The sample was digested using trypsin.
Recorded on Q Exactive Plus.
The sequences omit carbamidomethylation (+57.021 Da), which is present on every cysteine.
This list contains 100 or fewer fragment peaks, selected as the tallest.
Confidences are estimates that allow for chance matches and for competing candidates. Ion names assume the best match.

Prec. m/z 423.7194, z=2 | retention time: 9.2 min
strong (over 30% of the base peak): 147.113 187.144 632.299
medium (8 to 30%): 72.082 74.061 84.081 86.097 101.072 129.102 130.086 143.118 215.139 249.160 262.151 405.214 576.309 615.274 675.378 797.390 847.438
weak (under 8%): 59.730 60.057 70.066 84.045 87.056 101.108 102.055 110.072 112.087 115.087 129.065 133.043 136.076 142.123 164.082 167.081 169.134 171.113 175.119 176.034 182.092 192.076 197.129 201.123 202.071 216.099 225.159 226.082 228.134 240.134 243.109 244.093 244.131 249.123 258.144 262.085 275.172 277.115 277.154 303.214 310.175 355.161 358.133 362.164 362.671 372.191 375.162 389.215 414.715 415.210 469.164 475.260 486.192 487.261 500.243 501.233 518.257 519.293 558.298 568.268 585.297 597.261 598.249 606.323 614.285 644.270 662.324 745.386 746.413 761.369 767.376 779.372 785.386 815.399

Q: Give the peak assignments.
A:
y1 +K	147.113
y2 +Q	275.172
y3 +N	389.215
y4 +E	518.257
y5 +N	632.299
y6 +L	745.386
b2 +TL	215.139
y1-H2O	129.102
y1-NH3	130.086
y2-NH3	258.144
y3-NH3	372.191
y4-H2O	500.243
y4-NH3	501.233
y5-H2O	614.285
y5-NH3	615.274
b2-H2O	197.129
a1	74.061
a2	187.144
precursor-H2O^2+	414.715
precursor-NH3^2+	415.210
int NE-CO	216.099
int NE-H2O	226.082
int LN	228.134
int NQ	243.109
int NE	244.093
int NEN	358.133
int NENQ	486.192
E-H2O immonium	84.045
K-NH3 immonium	84.081
L/I immonium	86.097
N immonium	87.056
Q immonium	101.072
K immonium	101.108
E immonium	102.055

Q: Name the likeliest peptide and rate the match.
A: TLNENQK
Confidence: 99%

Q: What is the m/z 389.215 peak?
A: You are looking at y3 at m/z 389.215, which corresponds to the last 3 residues (NQK), charge 1+.

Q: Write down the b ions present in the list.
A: b2.

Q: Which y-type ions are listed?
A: y1, y2, y3, y4, y5 and y6.

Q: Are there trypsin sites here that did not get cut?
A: None.